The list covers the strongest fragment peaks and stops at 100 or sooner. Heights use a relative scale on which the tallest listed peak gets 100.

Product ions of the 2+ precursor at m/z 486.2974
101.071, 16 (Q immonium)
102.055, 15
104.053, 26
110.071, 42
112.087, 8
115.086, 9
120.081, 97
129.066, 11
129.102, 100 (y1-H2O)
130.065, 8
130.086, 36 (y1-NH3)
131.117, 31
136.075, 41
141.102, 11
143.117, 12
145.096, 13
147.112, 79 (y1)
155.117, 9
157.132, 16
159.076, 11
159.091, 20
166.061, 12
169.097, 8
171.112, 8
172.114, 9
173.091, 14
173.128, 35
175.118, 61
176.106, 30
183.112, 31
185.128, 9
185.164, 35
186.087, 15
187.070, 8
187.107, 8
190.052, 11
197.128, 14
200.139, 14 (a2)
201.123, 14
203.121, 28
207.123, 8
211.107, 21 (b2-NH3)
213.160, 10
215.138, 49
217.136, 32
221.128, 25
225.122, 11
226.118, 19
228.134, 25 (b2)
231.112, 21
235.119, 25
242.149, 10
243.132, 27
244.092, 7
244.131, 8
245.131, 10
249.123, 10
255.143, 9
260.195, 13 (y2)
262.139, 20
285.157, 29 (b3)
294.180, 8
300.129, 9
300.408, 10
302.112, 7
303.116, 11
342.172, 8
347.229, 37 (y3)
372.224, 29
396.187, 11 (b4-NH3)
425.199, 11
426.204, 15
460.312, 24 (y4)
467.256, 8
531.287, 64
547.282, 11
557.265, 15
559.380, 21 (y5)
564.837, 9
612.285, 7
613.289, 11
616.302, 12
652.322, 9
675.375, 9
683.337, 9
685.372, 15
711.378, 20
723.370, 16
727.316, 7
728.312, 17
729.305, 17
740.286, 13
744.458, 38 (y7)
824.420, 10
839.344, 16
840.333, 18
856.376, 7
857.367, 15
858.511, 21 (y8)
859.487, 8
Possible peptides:
- LNGQVISIK, confident
Chemical formula: C43H78N12O13
Monoisotopic mass: 970.5811 Da
Mass error: -0.9 ppm
Backbone bonds with an ion: 8 of 8
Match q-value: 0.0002
Observed mass: 970.580 Da
Order not fixed by the main ion series: none

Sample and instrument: Proteolytic enzyme: trypsin. What were the spectra measured on? Q Exactive HF.